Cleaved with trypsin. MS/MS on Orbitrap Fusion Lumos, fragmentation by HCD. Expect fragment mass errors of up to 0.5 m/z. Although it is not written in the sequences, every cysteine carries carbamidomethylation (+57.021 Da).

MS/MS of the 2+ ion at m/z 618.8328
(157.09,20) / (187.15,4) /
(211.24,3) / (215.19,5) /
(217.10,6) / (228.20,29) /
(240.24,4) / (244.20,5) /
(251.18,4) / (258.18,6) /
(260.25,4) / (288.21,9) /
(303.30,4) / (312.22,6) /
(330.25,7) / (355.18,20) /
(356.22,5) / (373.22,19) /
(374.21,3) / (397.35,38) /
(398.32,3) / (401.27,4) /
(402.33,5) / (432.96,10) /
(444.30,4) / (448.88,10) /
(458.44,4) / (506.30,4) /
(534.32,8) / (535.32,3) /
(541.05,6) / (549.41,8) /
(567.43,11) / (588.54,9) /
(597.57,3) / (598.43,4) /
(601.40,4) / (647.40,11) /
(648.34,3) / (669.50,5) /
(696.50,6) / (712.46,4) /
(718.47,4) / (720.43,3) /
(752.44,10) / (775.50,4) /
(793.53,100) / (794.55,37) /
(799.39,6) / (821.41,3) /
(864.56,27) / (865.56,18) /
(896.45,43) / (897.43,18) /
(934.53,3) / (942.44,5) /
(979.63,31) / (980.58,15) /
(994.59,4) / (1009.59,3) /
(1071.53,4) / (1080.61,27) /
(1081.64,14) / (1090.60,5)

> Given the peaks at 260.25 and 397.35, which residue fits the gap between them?
Between the peaks lies a gap of 137.10, matching histidine (H), for which the residue mass is 137.06.

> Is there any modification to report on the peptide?
Yes, the peptide bears carbamylation on the N-terminus.

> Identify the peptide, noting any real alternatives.
  [Carbamyl]-LTDAPEGLHIK [probable, 85%]

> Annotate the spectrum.
157.09: b1 | 240.24: b2-H2O | 258.18: b2 | 260.25: y2 | 355.18: b3-H2O | 373.22: b3 | 374.21: b3 13C | 397.35: y3 | 398.32: y3 13C | 432.96: y8²⁺ | 444.30: b4 | 549.41: y5-H2O | 567.43: y5 | 696.50: y6 | 775.50: y7-H2O | 793.53: y7 | 794.55: y7 13C | 864.56: y8 | 865.56: y8 13C | 979.63: y9 | 980.58: y9 13C | 1080.61: y10 | 1081.64: y10 13C | 1090.60: b10

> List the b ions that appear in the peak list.
b1, b2, b3, b4 and b10.